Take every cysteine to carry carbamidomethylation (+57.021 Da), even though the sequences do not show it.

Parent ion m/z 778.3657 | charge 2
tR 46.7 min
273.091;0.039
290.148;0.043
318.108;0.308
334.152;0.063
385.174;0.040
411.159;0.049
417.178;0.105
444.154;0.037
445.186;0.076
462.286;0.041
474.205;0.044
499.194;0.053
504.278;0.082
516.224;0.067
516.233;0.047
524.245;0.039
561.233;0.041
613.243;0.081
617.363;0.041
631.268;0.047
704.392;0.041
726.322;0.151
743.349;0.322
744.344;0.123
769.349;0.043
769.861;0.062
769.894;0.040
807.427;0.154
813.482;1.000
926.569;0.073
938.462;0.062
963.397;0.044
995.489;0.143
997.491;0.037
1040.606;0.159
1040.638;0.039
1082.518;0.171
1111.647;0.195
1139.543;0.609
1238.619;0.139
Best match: DAMVGSGMDVMTITK
Match probability: 0.99
Modified residues: none; Chemical formula: C63H110N16O23S3; Monoisotopic mass: 1554.7092 Da; Intensity explained: 40%; Cleavages seen: 8 of 14; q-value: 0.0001; Protein match: proteasome endopeptidase complex (NEF87_002449, A0ABY6HRM8); Location: 178-192; Taxon: Candidatus Lokiarchaeum
Annotated peaks: {"318.108": "b_3", "417.178": "b_4", "462.286": "y_4", "474.205": "b_5", "561.233": "b_6", "769.349": "precursor-H2O++", "769.861": "precursor-NH3++", "807.427": "y_7", "938.462": "y_8", "963.397": "b_10", "995.489": "y_9", "1082.518": "y_10", "1139.543": "y_11", "1238.619": "y_12"}

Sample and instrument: Species sampled: Candidatus Lokiarchaeum ossiferum. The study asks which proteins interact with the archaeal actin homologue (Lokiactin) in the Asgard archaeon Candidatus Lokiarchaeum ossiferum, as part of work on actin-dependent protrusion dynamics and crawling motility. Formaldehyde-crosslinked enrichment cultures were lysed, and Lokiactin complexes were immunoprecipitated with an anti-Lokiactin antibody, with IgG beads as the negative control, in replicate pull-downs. The sample: material: formaldehyde-crosslinked cell lysate; treatment: anti-Lokiactin antibody pull-down; extract: immunoprecipitation, on-bead digest. Digest: trypsin. Which instrument? timsTOF HT.